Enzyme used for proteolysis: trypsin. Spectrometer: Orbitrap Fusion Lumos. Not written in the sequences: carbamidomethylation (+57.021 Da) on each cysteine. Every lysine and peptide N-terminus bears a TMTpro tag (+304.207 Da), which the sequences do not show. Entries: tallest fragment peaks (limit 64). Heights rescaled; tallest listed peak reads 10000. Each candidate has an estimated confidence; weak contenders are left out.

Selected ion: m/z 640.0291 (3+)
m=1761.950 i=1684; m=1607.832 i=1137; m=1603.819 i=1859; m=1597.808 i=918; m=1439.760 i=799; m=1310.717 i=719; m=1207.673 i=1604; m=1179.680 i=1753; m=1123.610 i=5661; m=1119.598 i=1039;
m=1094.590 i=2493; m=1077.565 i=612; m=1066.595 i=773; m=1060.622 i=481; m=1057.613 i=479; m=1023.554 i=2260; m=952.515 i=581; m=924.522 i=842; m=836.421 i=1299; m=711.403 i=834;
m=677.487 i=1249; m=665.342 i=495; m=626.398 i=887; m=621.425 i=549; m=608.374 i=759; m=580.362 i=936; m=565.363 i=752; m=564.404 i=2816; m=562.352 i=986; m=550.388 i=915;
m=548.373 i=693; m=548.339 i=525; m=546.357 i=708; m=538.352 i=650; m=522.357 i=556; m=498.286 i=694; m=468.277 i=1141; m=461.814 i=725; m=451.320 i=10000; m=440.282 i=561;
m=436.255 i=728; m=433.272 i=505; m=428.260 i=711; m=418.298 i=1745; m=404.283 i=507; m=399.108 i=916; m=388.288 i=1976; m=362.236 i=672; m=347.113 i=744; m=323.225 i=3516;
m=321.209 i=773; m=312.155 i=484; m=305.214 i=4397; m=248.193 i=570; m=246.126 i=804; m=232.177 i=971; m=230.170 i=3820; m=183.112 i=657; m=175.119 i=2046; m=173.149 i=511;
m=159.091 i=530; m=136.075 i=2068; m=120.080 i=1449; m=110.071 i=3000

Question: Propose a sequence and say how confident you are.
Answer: YRDNVAALMEK
Conf.: very high, 99%

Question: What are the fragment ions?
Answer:
451.320,y1
580.362,y2
711.403,y3
1179.680,y8
468.277,b1
952.515,b5
1023.554,b6
1094.590,b7
1207.673,b8
562.352,y2-H2O
836.421,b4-NH3
1077.565,b7-NH3
440.282,a1
924.522,a5
1066.595,a7
136.075,imm(Y)
305.214,intact tag

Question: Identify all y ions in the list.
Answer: y1, y2, y3 and y8.

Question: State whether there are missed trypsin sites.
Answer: Total missed: 1 (after R2).